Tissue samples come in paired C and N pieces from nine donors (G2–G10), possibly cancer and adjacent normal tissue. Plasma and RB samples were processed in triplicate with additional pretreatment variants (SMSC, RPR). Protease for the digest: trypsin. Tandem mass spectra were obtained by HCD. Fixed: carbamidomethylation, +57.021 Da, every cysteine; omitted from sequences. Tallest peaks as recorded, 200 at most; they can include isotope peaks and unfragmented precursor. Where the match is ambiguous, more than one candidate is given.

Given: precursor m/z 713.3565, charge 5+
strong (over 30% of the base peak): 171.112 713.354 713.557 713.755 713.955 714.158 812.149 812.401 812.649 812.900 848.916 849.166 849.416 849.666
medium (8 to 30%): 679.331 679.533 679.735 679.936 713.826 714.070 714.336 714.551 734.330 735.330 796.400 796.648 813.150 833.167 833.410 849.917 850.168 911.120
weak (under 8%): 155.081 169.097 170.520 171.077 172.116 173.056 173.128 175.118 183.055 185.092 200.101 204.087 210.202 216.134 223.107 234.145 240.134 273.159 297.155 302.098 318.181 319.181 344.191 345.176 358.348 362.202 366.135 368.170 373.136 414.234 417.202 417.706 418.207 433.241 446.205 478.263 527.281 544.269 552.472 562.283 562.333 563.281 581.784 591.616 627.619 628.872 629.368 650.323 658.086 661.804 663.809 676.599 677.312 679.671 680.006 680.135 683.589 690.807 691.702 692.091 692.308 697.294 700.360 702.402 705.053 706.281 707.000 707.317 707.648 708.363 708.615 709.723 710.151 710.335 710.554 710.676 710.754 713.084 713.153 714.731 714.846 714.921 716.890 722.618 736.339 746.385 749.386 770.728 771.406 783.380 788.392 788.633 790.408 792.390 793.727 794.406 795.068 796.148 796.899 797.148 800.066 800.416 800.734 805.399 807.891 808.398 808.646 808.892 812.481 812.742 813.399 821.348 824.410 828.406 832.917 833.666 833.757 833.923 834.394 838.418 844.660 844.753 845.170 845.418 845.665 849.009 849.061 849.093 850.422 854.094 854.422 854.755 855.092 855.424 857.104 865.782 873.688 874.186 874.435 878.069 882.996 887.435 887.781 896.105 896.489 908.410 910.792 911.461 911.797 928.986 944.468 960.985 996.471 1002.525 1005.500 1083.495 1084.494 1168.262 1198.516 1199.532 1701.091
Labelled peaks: y2 234.15; y3 362.20; y4 433.24; y5 562.28; y6 677.31; y7 734.33; y8 2+ 417.20; y9 996.47; y10 1083.50; y11 1198.52; y12 2+ 663.81; y31 5+ 679.33; b2 171.11; b3 318.18; b21 3+ 746.39; b25 3+ 910.79; y2-H2O 216.13; y3-H2O 344.19; y3-NH3 345.18; y5-H2O 544.27; y15-NH3 2+ 821.35; parent 5+ 713.35; b2 iso1 172.12; b3 iso1 319.18; y8 2+ iso1 417.71; y5 iso1 563.28; y31 5+ iso1 679.53; y31 5+ iso2 679.74; y31 5+ iso3 679.94; parent 5+ iso1 713.56; parent 5+ iso2 713.76; parent 5+ iso3 713.96; y7 iso1 735.33; y7 iso2 736.34; b25 3+ iso1 911.12; b25 3+ iso2 911.46; b25 3+ iso3 911.80; y10 iso1 1084.49
Shortlist:
1) AVFPSIVGRPRHQGVM[+15.9949]VGM[+15.9949]GQKDSYVGDEAQSK (90%)
PTMs: oxidation on M16 and oxidation on M19
Chemical formula: C152H244N46O49S2
Calculated mass: 3561.7457 Da
Explained intensity: 36%
Neutral mass: 3561.746 Da
Order taken from the database: A1-V2, P4-Q21, S32-K33